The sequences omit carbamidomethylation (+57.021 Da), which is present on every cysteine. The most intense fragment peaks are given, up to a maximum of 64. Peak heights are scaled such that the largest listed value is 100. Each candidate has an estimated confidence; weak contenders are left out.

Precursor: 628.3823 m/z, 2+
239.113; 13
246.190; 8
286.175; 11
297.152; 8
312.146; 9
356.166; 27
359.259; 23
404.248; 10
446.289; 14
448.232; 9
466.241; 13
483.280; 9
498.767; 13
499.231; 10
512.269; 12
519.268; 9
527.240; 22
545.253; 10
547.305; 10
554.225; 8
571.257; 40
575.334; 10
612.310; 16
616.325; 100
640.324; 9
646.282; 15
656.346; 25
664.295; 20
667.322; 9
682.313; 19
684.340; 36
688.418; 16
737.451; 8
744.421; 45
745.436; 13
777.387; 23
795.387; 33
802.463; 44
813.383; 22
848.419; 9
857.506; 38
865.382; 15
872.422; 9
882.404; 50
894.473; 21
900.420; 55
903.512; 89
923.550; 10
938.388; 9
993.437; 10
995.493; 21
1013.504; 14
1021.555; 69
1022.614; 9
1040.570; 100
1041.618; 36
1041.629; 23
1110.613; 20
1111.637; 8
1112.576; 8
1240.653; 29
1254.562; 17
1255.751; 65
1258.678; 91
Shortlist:
1) TLALIKPDAVSK, almost certain
Chemical formula: C57H102N14O17; Monoisotopic mass: 1254.7547 Da; Matched intensity: 20%; Protein match: Nucleoside diphosphate kinase homolog 7 (Nme7, Q9QXL8); Position in protein: 113-124; Protein's organism: Mus musculus; Residues whose order the peaks leave open: T1-L2, S11-K12
Annotation: 616.325 y6; 1255.751 p; 744.421 y7; 857.506 y8; 1041.629 y10; 286.175 b3; 404.248 y4; 923.550 b9; 519.268 y5; 1022.614 b10

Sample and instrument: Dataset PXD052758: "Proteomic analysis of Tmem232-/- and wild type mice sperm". Species of origin: Mus musculus. Sample conditions: material: sperm from caudal epididymis; time: 8 weeks old; multiplexed genotypes: Tmem232 knockout and wild type. Protein digestion was performed with trypsin. The instrument in this experiment was timsTOF Pro. The peak lists were processed by MaxQuant, which moves fragments of known charge to their 1+ m/z.